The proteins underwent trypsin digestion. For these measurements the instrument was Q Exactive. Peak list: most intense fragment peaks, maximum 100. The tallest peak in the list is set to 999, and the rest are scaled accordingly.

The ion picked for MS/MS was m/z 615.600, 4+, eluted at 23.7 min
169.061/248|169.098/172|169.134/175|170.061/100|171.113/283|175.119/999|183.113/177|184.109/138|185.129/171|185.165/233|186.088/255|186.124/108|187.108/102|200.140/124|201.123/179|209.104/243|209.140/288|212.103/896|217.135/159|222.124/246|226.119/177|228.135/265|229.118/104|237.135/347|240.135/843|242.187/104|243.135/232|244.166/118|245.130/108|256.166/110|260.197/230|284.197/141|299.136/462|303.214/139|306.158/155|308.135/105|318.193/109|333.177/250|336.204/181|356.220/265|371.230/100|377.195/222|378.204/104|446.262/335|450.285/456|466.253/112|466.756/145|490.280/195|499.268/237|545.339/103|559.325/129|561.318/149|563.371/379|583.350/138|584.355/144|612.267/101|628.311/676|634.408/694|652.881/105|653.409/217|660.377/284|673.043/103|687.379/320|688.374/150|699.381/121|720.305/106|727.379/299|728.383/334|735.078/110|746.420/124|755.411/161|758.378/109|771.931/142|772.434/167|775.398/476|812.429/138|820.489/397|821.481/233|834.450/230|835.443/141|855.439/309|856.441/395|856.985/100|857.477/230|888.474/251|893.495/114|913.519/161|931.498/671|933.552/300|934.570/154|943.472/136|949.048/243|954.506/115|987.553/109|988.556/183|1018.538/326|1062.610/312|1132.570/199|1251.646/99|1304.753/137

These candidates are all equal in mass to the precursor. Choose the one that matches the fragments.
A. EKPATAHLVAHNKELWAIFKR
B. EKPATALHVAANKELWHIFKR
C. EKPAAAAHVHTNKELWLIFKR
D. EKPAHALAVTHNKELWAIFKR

Best fit: D

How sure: 99%
Matched peaks: b3-H2O++ at 169.098; y1 at 175.119; y3-NH3++ at 217.135; b2-H2O at 240.135; internal ALA at 256.166; internal LAV at 284.197; y2 at 303.214; internal PAH at 306.158; internal KEL at 371.230; internal PAHA at 377.195; y3 at 450.285; internal PAHAL at 490.280; internal PAHALA at 561.318; y4 at 563.371; y5 at 634.408; y10++ at 652.881; b13++ at 699.381; y12++ at 771.931; y12++ M+1 at 772.434; y6 at 820.489; y13++ at 821.481; y14++ at 856.985; y15++ at 913.519; y16++ at 949.048; y8 at 1062.610; b12-H2O at 1251.646; y10 at 1304.753
Probably co-isolated: HVVYEVQVLDTGNQLK, 3+, precursor 614.66. Ions: b2 at 237.135; y2 at 260.197; b3 at 336.204; b4 at 499.268; y5 at 559.325; b5 at 628.311; b6 at 727.379; y7 at 775.398; b7 at 855.439; b8 at 954.506; y9 at 987.553